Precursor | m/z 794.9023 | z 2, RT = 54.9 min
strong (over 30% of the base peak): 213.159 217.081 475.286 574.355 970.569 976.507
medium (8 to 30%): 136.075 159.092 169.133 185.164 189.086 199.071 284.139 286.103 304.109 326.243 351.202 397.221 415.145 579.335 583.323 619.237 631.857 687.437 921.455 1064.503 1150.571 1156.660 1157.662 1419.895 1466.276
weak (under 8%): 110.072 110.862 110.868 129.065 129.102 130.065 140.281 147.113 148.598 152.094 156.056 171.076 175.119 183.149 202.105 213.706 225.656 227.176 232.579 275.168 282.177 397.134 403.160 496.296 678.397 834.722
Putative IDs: {"TDSEWPWIVSIQK": "very high"}
Modifications: none
Calculated monoisotopic mass: 1587.7933 Da
Mass error: -2.1 ppm
From protein: Brain-specific serine protease 4 (PRSS22, Q9GZN4)
Protein positions: 57-69
Protein's organism: Homo sapiens
Measured neutral mass: 1587.790 Da
Residues the ladder does not order: T1-D2, P6-W7, S10-I11
Fragment matches: {"147.113": "y1", "275.168": "y2", "475.286": "y4", "574.355": "y5", "687.437": "y6", "970.569": "y8", "1156.660": "y9", "217.081": "b2", "304.109": "b3", "619.237": "b5", "129.102": "y1-H2O", "199.071": "b2-H2O", "286.103": "b3-H2O", "415.145": "b4-H2O", "189.086": "a2", "185.164": "internal IV-CO", "213.159": "internal IV", "284.139": "internal WP", "397.221": "internal PWI", "403.160": "internal SEW", "583.323": "internal PWIVS", "159.092": "imm W", "1157.662": "y9 13C"}

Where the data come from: Organism of origin: Homo sapiens. Fragmentation technique: HCD.